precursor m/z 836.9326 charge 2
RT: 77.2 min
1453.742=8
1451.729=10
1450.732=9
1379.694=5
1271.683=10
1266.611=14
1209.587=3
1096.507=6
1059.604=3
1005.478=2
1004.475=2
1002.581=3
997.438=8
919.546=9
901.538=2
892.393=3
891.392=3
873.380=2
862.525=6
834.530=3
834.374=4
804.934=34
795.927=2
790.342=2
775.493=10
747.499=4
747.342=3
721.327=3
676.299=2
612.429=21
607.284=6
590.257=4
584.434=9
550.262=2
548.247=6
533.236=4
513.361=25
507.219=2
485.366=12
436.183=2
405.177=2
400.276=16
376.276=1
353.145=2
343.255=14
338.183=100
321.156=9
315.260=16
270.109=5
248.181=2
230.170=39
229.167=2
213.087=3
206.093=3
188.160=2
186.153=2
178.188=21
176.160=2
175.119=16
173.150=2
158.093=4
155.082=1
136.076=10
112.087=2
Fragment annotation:
y1 175.12
y2 338.18
y4 550.26
y5 607.28
b1 343.26
b2 400.28
b3 513.36
b4 612.43
b5 775.49
b6 862.53
b7 919.55
y1-NH3 158.09
y2-NH3 321.16
y3-NH3 436.18
y4-NH3 533.24
y5-NH3 590.26
y7-CH4SO 747.34
y8-CH4SO 834.37
y9-CH4SO 997.44
y10-CH4SO 1096.51
y11-CH4SO 1209.59
y12-CH4SO 1266.61
b7-H2O 901.54
b8-CH4SO 1002.58
b9-CH4SO 1059.60
b11-CH4SO 1271.68
a1 315.26
a3 485.37
a4 584.43
a5 747.50
a6 834.53
p-CH4SO 2+ 804.93
int. GP 155.08
int. PD 213.09
int. GPD 270.11
R-NH3 immonium 112.09
Y immonium 136.08
intact tag 230.17
Leading candidate: [TMT6plex]-IGLVYSGM[Oxidation]GPDYR - 99%
Modified residues: a TMT 6/10/11-plex tag on the N-terminus and oxidation on M8; Chemical formula: C72[13C]4H118N17[15N]O22S; Theoretical neutral mass: 1671.8493 Da; Mass error: +0.8 ppm; Explained intensity: 82%; Cleavages seen: 11 of 12; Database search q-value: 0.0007; Species: Homo sapiens; Precursor neutral mass: 1671.851 Da; Residues the ladder does not order: P10-D11

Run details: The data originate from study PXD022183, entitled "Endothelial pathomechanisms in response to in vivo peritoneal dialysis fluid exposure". Taxon: Homo sapiens. Digestion: trypsin. The fragmentation method was HCD, and the measurements were made on Q Exactive.